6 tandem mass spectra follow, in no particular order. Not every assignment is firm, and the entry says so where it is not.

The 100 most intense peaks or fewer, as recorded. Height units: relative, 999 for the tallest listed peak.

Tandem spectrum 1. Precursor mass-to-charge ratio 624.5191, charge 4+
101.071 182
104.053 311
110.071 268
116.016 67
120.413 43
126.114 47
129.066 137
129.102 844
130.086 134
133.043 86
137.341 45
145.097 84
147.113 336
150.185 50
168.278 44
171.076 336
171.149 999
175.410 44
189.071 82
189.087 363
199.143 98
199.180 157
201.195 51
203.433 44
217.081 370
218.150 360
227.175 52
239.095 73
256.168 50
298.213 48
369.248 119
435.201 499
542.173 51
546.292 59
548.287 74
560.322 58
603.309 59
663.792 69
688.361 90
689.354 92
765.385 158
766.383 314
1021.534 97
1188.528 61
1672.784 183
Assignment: TDPGRFVMPHEC[+57.0215]DC[+57.0215]GSTLGC[+57.0215]AK (60%)
Peaks accounted for: 104.053: imm M, 110.071: imm H, 129.102: y1-H2O, 130.086: y1-NH3, 133.043: imm C(cam), 147.113: y1, 189.087: a2, 217.081: b2, 218.150: y2, 435.201: y4, 548.287: y5, 688.361: internal PGRFVM

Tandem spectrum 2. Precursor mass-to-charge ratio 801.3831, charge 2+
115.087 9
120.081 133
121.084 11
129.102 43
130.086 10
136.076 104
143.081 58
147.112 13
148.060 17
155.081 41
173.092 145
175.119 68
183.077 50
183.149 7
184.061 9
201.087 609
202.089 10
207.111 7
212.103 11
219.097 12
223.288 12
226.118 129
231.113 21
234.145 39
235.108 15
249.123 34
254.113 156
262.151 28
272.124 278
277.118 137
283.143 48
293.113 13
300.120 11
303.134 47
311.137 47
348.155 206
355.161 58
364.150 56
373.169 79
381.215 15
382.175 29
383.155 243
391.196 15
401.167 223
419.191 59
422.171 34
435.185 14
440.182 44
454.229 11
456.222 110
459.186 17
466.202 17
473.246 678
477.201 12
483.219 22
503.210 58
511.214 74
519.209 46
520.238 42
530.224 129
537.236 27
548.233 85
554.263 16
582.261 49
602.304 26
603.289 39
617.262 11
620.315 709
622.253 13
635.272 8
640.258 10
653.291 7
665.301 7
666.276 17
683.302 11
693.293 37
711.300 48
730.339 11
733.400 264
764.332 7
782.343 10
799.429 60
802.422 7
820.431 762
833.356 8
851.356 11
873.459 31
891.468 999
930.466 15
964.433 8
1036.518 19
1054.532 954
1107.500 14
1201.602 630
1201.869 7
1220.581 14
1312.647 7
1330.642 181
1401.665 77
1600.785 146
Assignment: EAAEFYASIFPNSR (99%)
Molecular formula: C73H104N18O23
Matched intensity: 86%
Bonds covered: 11 of 13
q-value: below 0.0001
Peaks accounted for: 115.087: internal AA-CO, 120.081: imm F, 121.084: imm F 13C, 136.076: imm Y, 143.081: internal AA, 173.092: a2, 175.119: y1, 183.077: b2-H2O, 201.087: b2, 202.089: b2 13C, 207.111: internal YA-CO, 212.103: internal PN, 235.108: internal YA, 249.123: internal EF-CO, 254.113: b3-H2O, 262.151: y2, 272.124: b3, 277.118: internal EF, 283.143: internal FY-CO, 311.137: internal FY, 348.155: internal AEF, 373.169: a4, 382.175: internal FYA, 383.155: b4-H2O, 401.167: b4, 419.191: internal AAEF, 422.171: internal EFY-H2O, 440.182: internal EFY, 456.222: y4-NH3, 473.246: y4, 520.238: a5, 530.224: b5-H2O, 548.233: b5, 602.304: y5-H2O, 603.289: y5-NH3, 620.315: y5, 683.302: a6, 693.293: b6-H2O, 711.300: b6, 733.400: y6, 764.332: b7-H2O, 782.343: b7, 820.431: y7, 851.356: b8-H2O, 873.459: y8-H2O, 891.468: y8, 964.433: b9-H2O, 1036.518: y9-H2O, 1054.532: y9, 1201.602: y10, 1330.642: y11

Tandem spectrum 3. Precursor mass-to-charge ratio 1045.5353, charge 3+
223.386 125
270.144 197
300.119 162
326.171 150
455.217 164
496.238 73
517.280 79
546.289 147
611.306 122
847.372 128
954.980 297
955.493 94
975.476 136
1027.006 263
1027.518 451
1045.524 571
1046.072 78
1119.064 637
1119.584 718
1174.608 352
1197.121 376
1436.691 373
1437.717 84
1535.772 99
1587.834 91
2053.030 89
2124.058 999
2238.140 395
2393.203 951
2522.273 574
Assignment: VTSPDLEGVLAGSPLYVFDKAKGEDELER (90%)
Molecular formula: C139H220N34O48
Matched intensity: 69%
Bonds covered: 12 of 28
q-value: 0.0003
Peaks accounted for: 270.144: b3-H2O, 300.119: internal SPD, 326.171: internal PDL, 455.217: internal PDLE, 546.289: y4, 611.306: internal PDLEGV, 847.372: y7, 954.980: y16++, 975.476: y8, 1027.006: y18++, 1119.064: y20++, 1174.608: y10, 1197.121: y22++, 1436.691: y12, 1535.772: y13, 2053.030: y18, 2124.058: y19, 2393.203: y22, 2522.273: y23

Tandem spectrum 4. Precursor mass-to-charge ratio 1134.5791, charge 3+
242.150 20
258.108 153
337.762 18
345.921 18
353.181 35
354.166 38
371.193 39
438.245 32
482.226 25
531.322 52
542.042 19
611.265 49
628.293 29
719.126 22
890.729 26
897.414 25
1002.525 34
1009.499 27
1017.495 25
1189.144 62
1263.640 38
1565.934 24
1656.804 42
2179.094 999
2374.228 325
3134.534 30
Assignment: QEIQEQTGIPVPPSIKDFMFNGWLDEVRK (90%)
Molecular formula: C154H237N39O46S
Matched intensity: 72%
Bonds covered: 8 of 28
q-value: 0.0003
Peaks accounted for: 242.150: internal IQ, 258.108: b2, 353.181: b3-H2O, 354.166: b3-NH3, 371.193: b3, 482.226: b4-NH3, 531.322: y4, 611.265: b5-NH3, 628.293: b5, 1002.525: y8, 1009.499: b9-H2O, 1263.640: y10, 1656.804: y13, 2179.094: y18

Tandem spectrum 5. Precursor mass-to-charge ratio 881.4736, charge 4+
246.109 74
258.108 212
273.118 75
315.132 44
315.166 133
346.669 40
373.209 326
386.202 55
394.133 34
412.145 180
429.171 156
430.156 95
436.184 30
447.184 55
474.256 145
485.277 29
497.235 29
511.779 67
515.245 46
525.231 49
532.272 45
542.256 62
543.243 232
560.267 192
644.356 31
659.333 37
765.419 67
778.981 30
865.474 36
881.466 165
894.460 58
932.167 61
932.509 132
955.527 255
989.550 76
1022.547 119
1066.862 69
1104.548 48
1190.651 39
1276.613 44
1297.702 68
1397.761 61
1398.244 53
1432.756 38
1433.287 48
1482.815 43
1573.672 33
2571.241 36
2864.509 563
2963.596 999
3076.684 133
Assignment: SSASNIVASLDVTVRPAISSLGFEVKEYKTPEK (90%)
Molecular formula: C156H256N40O52
Matched intensity: 74%
Bonds covered: 9 of 32
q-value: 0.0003
Peaks accounted for: 246.109: b3, 273.118: internal ASN, 315.132: b4-H2O, 315.166: internal SNI, 373.209: y3, 386.202: internal ASNI, 429.171: b5-H2O, 430.156: b5-NH3, 447.184: b5, 474.256: y4, 511.779: y8++, 532.272: a6, 542.256: b6-H2O, 543.243: b6-NH3, 560.267: b6, 659.333: b7, 765.419: y6, 881.466: prec++++, 894.460: y7, 955.527: y26+++, 1022.547: y8, 1432.756: y26++, 1482.815: b15-H2O, 2864.509: y26, 2963.596: y27, 3076.684: y28

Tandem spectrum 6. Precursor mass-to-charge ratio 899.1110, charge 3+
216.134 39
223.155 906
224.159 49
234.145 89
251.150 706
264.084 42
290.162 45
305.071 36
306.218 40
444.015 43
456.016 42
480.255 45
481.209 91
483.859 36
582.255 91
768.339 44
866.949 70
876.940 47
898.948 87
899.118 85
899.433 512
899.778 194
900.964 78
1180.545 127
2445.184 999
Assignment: HITAGHGIMLVRNDGQVQWTC[+57.0215]SSK (90%)
Molecular formula: C114H183N37O35S2
Matched intensity: 72%
Bonds covered: 7 of 23
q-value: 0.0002
Peaks accounted for: 216.134: y2-H2O, 223.155: a2, 224.159: a2 13C, 234.145: y2, 251.150: b2, 480.255: b5, 481.209: y4, 582.255: y5, 768.339: y6, 899.118: prec+++, 1180.545: y10, 2445.184: y22

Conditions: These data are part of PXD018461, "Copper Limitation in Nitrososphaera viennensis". The specimen is from Nitrososphaera viennensis EN76. The sample was digested using trypsin. Acquired on Q Exactive Plus. These are deconvoluted peaks, so an ion of higher charge, the precursor included, can appear at its 1+ m/z.